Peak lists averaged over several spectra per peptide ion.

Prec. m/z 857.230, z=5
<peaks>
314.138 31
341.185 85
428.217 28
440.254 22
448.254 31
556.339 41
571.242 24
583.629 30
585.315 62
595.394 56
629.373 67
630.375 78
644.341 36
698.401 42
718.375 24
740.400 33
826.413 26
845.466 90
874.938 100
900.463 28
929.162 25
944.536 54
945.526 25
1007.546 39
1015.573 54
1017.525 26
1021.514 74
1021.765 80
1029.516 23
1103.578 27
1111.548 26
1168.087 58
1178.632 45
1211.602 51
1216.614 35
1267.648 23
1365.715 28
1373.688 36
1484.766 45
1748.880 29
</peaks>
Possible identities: {"SLGYSKPQTQGDYAIAQHFLTNLPTDAGEYAVFLHATTR": "good, 90%"}
Mods: none
Chemical formula: C193H289N51O60
Cleavages seen: 10 of 38
Protein's organism: Escherichia coli
Matched peaks: y16 2+ = 874.938, y7 = 845.466, y6-NH3 2+ = 341.185, y5 = 585.315, y8 = 944.536, y9 = 1015.573, y10 = 1178.632, y6 = 698.401, y4 = 448.254, int(PTD) = 314.138, y16 3+ = 583.629, y16 = 1748.880, y15 2+ = 826.413, y8 13C = 945.526, y13 2+ = 718.375, int(PTDAGE) = 571.242, b23 2+ = 1267.648

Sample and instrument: The sample under study is from Escherichia coli. MS/MS fragmentation: HCD.